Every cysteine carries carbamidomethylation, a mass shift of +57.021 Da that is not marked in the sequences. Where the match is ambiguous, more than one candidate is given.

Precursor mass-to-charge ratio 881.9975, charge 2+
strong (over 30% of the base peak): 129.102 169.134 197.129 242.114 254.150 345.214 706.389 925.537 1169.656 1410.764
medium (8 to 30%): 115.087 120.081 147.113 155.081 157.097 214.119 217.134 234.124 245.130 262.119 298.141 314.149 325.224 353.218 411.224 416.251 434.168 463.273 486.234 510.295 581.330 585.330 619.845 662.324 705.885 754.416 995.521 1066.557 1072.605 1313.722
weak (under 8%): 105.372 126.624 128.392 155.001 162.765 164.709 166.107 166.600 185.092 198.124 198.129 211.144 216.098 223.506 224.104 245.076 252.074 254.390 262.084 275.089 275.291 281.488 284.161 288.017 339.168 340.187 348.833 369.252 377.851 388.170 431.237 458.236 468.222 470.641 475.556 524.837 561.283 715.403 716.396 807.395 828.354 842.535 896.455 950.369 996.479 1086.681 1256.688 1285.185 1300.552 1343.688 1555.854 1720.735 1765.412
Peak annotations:
* 147.11 = y1
* 345.21 = y3
* 416.25 = y4
* 715.40 = y7
* 925.54 = y9
* 463.27 = y9^2
* 1072.61 = y10
* 1169.66 = y11
* 585.33 = y11^2
* 1256.69 = y12
* 1313.72 = y13
* 1410.76 = y14
* 705.89 = y14^2
* 157.10 = b2
* 254.15 = b3
* 353.22 = b4
* 619.85 = y12-18^2
* 129.10 = a2
* 325.22 = a4
* 224.10 = int. PGS-18
* 242.11 = int. PGS
* 339.17 = int. PGSP
* 340.19 = int. PLE
* 411.22 = int. PLEA
* 486.23 = int. PGSPF
* 510.30 = int. PLEAV
* 581.33 = int. PLEAVA
* 120.08 = imm F
* 706.39 = y14^2 M+1
Best hit: GVPVPGSPFPLEAVAPTK
Probability correct: 99%
Chemical formula: C83H131N19O23
Theoretical neutral mass: 1761.9665 Da
Precursor mass error: +7.9 ppm
Matched intensity: 52%
Protein match: Filamin-A (FLNA, P21333)
Residues: 1049-1066
Taxon: Homo sapiens
Precursor neutral mass: 1761.980 Da
Stretches of unproven order: G1-V2, P10-L11, E12-V14, P16-T17

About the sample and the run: The sample was prepared from Homo sapiens. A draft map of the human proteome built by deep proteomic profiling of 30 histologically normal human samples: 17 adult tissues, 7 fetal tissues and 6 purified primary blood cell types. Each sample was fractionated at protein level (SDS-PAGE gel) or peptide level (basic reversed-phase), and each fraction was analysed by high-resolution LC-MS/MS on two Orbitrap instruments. Conditions of this sample: clinical group: histologically normal; time: adult; material: lung; extract: basic reversed-phase peptide fractionation; method: basic reversed-phase fractionation, LTQ Orbitrap Velos; fraction: 20. The peptide ions were fragmented by HCD.